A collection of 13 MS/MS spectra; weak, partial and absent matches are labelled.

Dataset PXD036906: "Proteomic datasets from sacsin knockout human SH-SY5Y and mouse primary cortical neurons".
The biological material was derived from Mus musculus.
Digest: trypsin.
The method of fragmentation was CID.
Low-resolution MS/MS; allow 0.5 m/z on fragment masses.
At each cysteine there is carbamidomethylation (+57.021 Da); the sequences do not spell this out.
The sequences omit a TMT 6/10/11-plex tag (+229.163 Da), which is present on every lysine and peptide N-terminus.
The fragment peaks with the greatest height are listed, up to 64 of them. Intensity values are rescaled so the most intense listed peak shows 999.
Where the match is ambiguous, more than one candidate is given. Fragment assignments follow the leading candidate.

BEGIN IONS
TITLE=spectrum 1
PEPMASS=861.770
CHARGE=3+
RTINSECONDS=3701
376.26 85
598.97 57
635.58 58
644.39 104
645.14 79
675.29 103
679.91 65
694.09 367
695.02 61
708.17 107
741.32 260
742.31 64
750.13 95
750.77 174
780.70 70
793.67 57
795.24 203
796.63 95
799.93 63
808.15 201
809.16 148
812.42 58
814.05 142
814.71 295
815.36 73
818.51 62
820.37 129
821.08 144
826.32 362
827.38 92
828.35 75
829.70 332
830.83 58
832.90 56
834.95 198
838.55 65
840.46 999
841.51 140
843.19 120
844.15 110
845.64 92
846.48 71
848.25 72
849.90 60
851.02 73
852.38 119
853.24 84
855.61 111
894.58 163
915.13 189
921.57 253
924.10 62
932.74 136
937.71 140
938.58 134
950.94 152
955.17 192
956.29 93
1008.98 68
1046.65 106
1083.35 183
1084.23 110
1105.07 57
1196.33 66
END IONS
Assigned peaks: y1 (376.26), y4 (708.17), y5 (795.24), y6 (955.17), y7 (1083.35), y8 (1196.33), y8++ (598.97), y12++ (793.67), y15++ (921.57), b4 (741.32), b5 (838.55), b10++ (644.39), b11++ (694.09), b12++ (750.77), b13++ (814.71), b14++ (894.58), b17++ (1046.65), b5-H2O (820.37), p-H2O+++ (855.61), b4 13C (742.31), y6 13C (956.29), y7 13C (1084.23)
Best match: HQFVPGTFSGVLQCSGCDK via the M+1 peak
Match probability: 99%
Modified residues: only the fixed ones
Formula: C107[13C]8H178N28[15N]2O33S2
Explained intensity: 37%
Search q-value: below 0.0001
Protein: Rho guanine nucleotide exchange factor 28 (Arhgef28, P97433)
Order not shown by the fragments: H1-V4, G6-T7, F8-G10, G16-C17

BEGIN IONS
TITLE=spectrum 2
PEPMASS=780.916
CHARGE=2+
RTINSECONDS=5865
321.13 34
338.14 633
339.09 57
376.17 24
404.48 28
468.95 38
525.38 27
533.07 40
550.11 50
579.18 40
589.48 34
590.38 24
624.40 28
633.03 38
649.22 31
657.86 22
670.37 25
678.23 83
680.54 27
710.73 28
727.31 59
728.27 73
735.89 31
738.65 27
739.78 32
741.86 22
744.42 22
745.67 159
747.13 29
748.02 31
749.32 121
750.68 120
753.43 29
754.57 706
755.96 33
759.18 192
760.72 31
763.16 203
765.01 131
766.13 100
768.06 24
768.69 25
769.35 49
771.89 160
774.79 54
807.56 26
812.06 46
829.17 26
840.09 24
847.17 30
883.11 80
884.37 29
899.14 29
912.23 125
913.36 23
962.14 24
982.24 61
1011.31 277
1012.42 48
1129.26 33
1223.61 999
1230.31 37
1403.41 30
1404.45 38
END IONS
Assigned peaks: y2 (338.14), y4 (550.11), y5 (649.22), y6 (812.06), y7 (883.11), y8 (982.24), y9 (1129.26), y10 (1230.31), b3 (579.18), b4 (678.23), b5 (749.32), b6 (912.23), b7 (1011.31), b9 (1223.61), y4-NH3 (533.07), p-H2O++ (771.89), b6 13C (913.36), b7 13C (1012.42)
Best match: TTFVAYVPDYR
Match probability: 99%
Modified residues: only the fixed ones
Formula: C71[13C]4H110N15[15N]O20
Explained intensity: 50%
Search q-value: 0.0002
Protein: NADH dehydrogenase [ubiquinone] 1 beta subcomplex subunit 11, mitochondrial (Ndufb11, O09111)
Order not shown by the fragments: P8-D9, Y10-R11

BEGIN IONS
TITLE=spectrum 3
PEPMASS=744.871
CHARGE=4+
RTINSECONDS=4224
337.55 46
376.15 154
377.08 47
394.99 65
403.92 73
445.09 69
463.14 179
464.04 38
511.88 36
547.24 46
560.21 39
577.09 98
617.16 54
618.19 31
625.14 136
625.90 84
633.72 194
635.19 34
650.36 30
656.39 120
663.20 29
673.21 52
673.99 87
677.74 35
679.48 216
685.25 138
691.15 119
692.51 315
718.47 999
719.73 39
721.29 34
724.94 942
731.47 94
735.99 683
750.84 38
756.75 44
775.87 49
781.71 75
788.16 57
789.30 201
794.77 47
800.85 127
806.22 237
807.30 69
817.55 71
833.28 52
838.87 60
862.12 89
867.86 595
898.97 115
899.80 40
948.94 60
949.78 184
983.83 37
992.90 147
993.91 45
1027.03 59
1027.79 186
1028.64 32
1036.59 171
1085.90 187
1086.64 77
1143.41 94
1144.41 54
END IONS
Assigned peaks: y1 (376.15), y2 (463.14), y3 (577.09), y5 (691.15), y6 (806.22), b9++ (625.14), b11++ (731.47), b14++ (898.97), b15++ (949.78), b16++ (992.90), b17++ (1036.59), y2-H2O (445.09), y3-NH3 (560.21), y4-NH3 (617.16), y5-H2O (673.21), y6-NH3 (789.30), b10++ or b4 (673.99), b17-NH3++ or b17-H2O++ (1027.79), b18++ or y19-H2O++ (1085.90), y1 13C (377.08), y2 13C (464.04), y6 13C (807.30)
Best match: TLTENYAARPDGDYTSSVN[Deamidated]GGNSK
Match probability: 55%
Could also be: TLTENYAARPDGDYTSSVNGGN[Deamidated]SK (prob. 35%)
The site of the modification is ambiguous.
Protein: Zinc finger C2HC domain-containing protein 1A (Zc2hc1a, Q8BJH1)

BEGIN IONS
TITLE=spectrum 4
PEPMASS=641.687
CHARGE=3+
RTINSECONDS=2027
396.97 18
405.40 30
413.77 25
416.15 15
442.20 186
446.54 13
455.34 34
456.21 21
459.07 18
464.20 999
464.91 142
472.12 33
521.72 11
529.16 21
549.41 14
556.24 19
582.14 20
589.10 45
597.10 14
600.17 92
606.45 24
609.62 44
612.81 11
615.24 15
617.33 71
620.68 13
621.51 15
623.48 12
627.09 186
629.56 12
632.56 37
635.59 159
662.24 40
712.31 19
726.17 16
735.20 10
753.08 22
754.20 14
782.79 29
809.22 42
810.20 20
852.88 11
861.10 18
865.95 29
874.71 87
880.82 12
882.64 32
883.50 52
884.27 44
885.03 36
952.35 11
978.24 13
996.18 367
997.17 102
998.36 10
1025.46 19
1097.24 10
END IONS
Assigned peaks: none made
Best match: none found

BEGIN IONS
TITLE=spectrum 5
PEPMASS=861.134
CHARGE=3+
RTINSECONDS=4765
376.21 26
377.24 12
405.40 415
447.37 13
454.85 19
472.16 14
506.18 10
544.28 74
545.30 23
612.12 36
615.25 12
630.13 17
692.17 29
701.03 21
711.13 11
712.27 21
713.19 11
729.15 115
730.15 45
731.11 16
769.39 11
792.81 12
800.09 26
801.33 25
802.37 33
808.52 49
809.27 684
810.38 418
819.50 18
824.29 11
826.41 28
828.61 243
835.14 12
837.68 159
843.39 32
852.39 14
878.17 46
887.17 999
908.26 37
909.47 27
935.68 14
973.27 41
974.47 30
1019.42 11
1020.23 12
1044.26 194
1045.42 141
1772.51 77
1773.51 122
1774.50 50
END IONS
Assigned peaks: y1 (376.21), y3 (544.28), y5 (712.27), y6 (809.27), y6++ (405.40), y7 (908.26), b8 (973.27), b9 (1044.26), b13++ (701.03), b16++ (837.68), b17 (1772.51), b17++ (887.17), b16-H2O++ or b16-NH3++ (828.61), y3 13C (545.30), y6 13C (810.38), b9 13C (1045.42)
Best match: ASGQASELAPSTADSAVPPAPAK
Match probability: 90%
Modified residues: only the fixed ones
Formula: C106[13C]8H187N27[15N]2O38
Explained intensity: 79%
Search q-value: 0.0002
Protein: Neural cell adhesion molecule 1 (Ncam1, A0A0A6YY91)
Order not shown by the fragments: A1-L8, P10-A13, D14-A16, P19-A20, P21-A22

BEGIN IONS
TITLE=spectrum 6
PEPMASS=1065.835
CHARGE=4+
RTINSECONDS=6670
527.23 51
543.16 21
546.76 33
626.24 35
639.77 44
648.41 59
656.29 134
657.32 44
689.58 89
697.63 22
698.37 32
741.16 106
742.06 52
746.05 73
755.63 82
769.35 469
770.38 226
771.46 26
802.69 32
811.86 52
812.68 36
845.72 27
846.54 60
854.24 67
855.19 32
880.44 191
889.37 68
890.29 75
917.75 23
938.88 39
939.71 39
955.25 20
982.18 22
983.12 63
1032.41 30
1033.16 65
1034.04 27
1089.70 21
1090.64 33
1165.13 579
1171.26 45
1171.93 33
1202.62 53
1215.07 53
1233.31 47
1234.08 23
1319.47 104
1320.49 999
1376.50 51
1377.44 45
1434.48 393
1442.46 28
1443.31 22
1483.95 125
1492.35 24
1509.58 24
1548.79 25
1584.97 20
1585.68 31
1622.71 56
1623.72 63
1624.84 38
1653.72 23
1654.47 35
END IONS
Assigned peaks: y7 (955.25), y10++ (689.58), y19++ (1171.26), y22++ (1319.47), b3 (543.16), b4 (656.29), b5 (769.35), b12 (1509.58), b12++ (755.63), b13 (1622.71), y22+++ or y14-H2O++ (880.44), b23-H2O++ or y34+++ (1320.49), b4 13C (657.32), b5 13C (770.38), b13 13C (1623.72)
Best match: AELILPN[Deamidated]GQEVDIPISYLTSVSSLIVWHPANPAEK
Match probability: 95%
Modified residues: deamidation on N7
Formula: C190[13C]8H313N43[15N]2O58
Explained intensity: 46%
Protein: Microtubule-associated protein 1B (Map1b, P14873)
Order not shown by the fragments: A1-L3, P6-D12, P14-S16, Y17-I25, V26-H28, P29-K35

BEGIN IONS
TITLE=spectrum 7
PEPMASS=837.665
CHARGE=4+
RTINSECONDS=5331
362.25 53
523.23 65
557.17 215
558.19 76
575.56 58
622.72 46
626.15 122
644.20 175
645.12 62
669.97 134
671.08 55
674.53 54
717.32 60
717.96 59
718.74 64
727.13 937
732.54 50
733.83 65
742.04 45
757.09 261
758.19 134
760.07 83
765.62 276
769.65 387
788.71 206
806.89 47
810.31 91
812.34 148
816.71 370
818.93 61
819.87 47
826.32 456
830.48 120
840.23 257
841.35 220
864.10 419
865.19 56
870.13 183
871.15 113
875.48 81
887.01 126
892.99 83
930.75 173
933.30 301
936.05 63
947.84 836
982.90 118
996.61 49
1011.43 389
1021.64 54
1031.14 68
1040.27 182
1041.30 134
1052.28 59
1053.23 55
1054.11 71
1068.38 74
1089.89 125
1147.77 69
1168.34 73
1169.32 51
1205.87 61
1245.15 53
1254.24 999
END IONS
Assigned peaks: y5 (669.97), y6 (757.09), y7 (870.13), y9 (1040.27), y10 (1168.34), y14++ (864.10), y15++ (933.30), y17++ (1011.43), b3 (557.17), b4 (644.20), b6 (840.23), b8 (1052.28), b13++ (810.31), b15++ (947.84), b17++ (1089.89), b20+++ (826.32), b4-H2O (626.15), a6 (812.34), y12++ or b17+++ (727.13), b3 13C (558.19), b4 13C (645.12), y5 13C (671.08), y6 13C (758.19), y7 13C (871.15), y9 13C (1041.30), y10 13C (1169.32)
Best match: VLDSPVPDCLGVHCDFHQGLLSFYNAR via the M+2 peak
Match probability: 95%
Modified residues: only the fixed ones
Formula: C146[13C]4H226N39[15N]O43S2
Explained intensity: 56%
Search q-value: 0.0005
Protein: Fibronectin type III and SPRY domain-containing protein 1 (Fsd1, Q7TPM6)
Order not shown by the fragments: V1-D3, P5-V6, P7-D8, C9-L10, G11-V12, C14-D15, F16-H17, G19-L20, F23-R27

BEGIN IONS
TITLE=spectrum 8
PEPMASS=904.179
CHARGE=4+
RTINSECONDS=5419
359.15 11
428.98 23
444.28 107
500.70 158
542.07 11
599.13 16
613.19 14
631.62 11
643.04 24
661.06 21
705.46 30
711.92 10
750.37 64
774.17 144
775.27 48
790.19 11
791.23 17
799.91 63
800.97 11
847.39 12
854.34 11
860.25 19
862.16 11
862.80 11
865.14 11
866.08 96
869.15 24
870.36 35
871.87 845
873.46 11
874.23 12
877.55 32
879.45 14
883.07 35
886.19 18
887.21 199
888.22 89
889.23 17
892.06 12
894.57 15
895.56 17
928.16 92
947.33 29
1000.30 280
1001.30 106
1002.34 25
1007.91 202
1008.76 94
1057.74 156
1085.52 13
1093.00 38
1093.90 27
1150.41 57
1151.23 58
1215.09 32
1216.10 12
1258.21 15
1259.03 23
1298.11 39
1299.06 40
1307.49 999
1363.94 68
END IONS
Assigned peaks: y15++ (870.36), y17++ (1007.91), y18++ (1057.74), y18+++ (705.46), y19++ (1093.00), y20++ (1150.41), y21++ (1215.09), y23++ (1307.49), y23+++ (871.87), y24++ (1363.94), b5 (661.06), b6 (774.17), b7 (887.21), b7++ (444.28), b8 (1000.30), b8++ (500.70), y23-H2O++ (1298.11), b5-H2O (643.04), b7-H2O (869.15), b20-H2O++ (1151.23), y16++ or b16-H2O++ (928.16), b7 13C (888.22), b8 13C (1001.30)
Best match: DGDGSLILPSEDAVCDCSAQSLASCFIRPSR via the M+1 peak
Match probability: 99%
Modified residues: only the fixed ones
Formula: C146[13C]4H243N42[15N]O54S3
Explained intensity: 80%
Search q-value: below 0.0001
Protein: Microtubule cross-linking factor 2 (Mtcl2, E1U8D0)
Order not shown by the fragments: D1-S5, P9-S10, C15-D16, C17-R31

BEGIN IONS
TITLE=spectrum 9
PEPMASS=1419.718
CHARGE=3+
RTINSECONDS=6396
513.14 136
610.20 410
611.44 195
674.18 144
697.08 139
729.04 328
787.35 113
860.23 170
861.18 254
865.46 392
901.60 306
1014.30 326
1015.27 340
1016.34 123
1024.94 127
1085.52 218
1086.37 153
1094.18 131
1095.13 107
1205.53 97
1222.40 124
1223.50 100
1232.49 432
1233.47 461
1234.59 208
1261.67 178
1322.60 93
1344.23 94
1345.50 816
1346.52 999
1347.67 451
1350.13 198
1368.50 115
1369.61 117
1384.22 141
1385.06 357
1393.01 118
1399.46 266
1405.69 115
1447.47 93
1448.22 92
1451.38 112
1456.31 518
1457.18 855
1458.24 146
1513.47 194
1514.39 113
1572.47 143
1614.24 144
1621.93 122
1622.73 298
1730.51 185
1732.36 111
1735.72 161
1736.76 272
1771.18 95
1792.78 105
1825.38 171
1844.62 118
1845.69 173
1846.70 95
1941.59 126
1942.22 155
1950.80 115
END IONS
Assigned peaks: y2 (513.14), y3 (610.20), y4 (697.08), y5 (860.23), y7 (1094.18), y8 (1222.40), y9 (1369.61), y10++ (729.04), y13++ (865.46), y14 (1844.62), y20++ (1261.67), y23++ (1456.31), y26++ (1621.93), y28++ (1735.72), b4 (674.18), b5 (787.35), b6 (901.60), b7 (1014.30), b8 (1085.52), b9 (1232.49), b10 (1345.50), b16++ (1024.94), y8-NH3 (1205.53), b29-H2O++ (1771.18), b8 13C (1086.37), y7 13C (1095.13), y8 13C (1223.50)
Best match: TLTEINIAFLPYESQVYSLDSADSFQSFYSPHK via the M+1 peak
Match probability: 55%
Could also be: TLTEIN[Deamidated]IAFLPYESQVYSLDSADSFQSFYSPHK (prob. 20%); TLTEINIAFLPYESQ[Deamidated]VYSLDSADSFQSFYSPHK (prob. 10%)

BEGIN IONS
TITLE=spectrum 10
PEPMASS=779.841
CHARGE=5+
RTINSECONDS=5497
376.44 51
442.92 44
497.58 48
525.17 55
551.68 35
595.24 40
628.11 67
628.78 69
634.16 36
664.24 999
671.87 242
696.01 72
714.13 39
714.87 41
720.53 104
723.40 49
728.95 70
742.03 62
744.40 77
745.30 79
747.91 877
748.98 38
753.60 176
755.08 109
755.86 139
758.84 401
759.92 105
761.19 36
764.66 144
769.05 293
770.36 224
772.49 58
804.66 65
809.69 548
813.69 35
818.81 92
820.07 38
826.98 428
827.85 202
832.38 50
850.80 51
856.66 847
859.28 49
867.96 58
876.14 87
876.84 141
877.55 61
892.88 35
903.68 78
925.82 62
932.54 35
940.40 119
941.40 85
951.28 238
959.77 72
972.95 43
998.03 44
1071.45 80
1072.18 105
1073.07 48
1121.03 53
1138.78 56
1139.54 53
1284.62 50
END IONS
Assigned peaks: y1 (376.44), y9++ (664.24), y10++ (720.53), y12++ (826.98), y13++ (876.84), y18++ (1138.78), b5 (903.68), b12++ (809.69), b15++ (951.28), y18-H2O+++ (753.60)
Best match: RETWTTSVAEVQPSVLQVVNLPLVERPVCK via the M+2 peak
Match probability: 85%
Modified residues: only the fixed ones
Formula: C168[13C]8H292N44[15N]2O50S
Explained intensity: 32%
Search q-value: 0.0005
Protein: Prothrombin (F2, P00735)
Order not shown by the fragments: R1-T5, T6-Q12, P13-V15, L16-Q17, V19-N20, P22-C29

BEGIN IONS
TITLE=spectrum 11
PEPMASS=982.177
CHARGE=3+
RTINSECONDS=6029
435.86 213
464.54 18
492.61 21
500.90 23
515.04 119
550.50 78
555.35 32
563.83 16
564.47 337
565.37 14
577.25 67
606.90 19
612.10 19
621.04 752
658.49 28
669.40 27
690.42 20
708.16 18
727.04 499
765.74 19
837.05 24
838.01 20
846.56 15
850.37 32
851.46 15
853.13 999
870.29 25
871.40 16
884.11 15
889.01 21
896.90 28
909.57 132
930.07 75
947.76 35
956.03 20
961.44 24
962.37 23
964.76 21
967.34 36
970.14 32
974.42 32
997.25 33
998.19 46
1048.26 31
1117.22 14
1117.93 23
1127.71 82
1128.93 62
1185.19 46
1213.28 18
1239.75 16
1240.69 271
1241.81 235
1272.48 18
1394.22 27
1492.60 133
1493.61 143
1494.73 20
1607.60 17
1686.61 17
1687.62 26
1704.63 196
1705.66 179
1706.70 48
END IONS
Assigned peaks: y4 (577.25), y5 (690.42), y6 (850.37), y9 (1272.48), y11 (1492.60), y12 (1607.60), y13 (1704.63), y13++ (853.13), b2 (658.49), b4++ (435.86), b6++ (515.04), b7++ (564.47), b8 (1240.69), b8++ (621.04), b9++ (669.40), b10++ (727.04), b12++ (837.05), b14++ (974.42), b15++ (1048.26), y13-NH3 (1687.62), y14++ or b5-H2O (909.57), b7 or b16++ (1127.71), y6 13C (851.46), y11 13C (1493.61), y13 13C (1705.66)
Best match: KAPDGTVIPN[Deamidated]GYCDFCLGGSK
Match probability: 99%
Modified residues: deamidation on N10
Formula: C121[13C]12H209N28[15N]3O39S2
Explained intensity: 77%
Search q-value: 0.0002
Protein: Zinc finger protein neuro-d4 (Dpf1, Q9QX66)
Order not shown by the fragments: K1-A2, P3-D4, G5-T6, G11-Y12, C13-D14, G18-K21

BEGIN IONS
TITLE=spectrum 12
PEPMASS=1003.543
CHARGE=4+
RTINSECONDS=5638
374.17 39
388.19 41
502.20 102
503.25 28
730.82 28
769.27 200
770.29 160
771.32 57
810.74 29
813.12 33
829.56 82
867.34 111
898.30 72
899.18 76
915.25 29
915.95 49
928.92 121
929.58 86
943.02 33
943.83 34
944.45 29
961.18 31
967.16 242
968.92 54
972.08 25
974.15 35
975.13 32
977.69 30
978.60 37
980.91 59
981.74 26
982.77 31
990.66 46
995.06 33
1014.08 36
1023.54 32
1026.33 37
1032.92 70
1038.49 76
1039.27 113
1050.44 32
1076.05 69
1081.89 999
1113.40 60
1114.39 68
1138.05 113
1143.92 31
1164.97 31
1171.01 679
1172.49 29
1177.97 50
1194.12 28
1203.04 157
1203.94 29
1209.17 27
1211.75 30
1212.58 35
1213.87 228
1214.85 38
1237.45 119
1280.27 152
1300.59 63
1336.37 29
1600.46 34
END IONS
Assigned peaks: y3 (374.17), y4 (502.20), y7 (769.27), y8 (898.30), y10 (1113.40), y17++ (977.69), b23+++ (928.92), b6-H2O or b15++ (929.58), y4 13C (503.25)
Best match: HPDLVRPLQMTVQGGTPSLEVLWLSQEPAVQAQR via the M+1 peak
Match probability: 85%
Modified residues: only the fixed ones
Formula: C175[13C]4H290N49[15N]O52S
Explained intensity: 13%
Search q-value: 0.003
Protein: Constitutive coactivator of peroxisome proliferator-activated receptor gamma (Fam120b, Q6RI63)
Order not shown by the fragments: H1-P17, S18-W23, S25-Q26, P28-V30, A32-R34

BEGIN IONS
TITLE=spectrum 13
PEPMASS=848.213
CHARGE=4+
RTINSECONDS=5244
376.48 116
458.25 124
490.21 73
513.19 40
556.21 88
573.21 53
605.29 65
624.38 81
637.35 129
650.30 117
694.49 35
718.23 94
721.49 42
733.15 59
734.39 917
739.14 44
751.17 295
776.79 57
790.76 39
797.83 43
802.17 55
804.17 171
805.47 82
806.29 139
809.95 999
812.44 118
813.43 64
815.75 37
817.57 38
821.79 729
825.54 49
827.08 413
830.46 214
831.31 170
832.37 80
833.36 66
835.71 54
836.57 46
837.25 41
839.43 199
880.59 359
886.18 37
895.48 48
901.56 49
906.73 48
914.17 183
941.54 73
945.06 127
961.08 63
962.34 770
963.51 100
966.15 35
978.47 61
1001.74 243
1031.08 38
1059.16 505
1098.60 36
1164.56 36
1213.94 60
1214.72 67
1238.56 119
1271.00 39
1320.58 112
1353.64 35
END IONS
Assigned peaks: y2 (490.21), y3 (650.30), y4 (751.17), y9++ (637.35), y24+++ (962.34), b4 (718.23), b11++ (721.49), b15++ (945.06), b17++ (1059.16), b19++ (1164.56), b22++ (1320.58), y4-NH3 (734.39), b10-NH3 (1353.64), y1 or y4++ (376.48), b16++ or y16-H2O++ (1001.74)
Best match: LYLVRPEQAAACSTVLDPNVLVTCNK
Match probability: 99%
Modified residues: only the fixed ones
Formula: C143[13C]8H251N37[15N]2O44S2
Explained intensity: 38%
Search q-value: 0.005
Protein: Ephrin-B1 (Efnb1, P52795)
Order not shown by the fragments: L1-Y2, L3-V4, R5-A11, C12-V15, L16-D17, P18-N19, V20-V22, N25-K26